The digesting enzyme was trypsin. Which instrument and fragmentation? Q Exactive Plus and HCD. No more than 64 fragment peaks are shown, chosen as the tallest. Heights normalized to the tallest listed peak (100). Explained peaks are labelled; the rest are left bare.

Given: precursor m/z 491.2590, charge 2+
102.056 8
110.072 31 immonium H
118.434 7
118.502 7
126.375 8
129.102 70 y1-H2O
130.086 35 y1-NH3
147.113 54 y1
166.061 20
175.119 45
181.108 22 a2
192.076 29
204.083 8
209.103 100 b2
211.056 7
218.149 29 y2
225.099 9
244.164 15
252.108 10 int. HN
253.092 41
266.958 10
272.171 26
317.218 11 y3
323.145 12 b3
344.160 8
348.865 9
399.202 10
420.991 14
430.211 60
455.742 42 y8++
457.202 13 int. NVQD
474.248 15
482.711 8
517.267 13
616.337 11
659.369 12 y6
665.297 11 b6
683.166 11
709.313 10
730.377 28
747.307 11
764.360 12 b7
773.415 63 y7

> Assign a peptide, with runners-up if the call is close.
  AHNVQDVAK (99%)

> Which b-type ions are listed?
b2, b3, b6 and b7.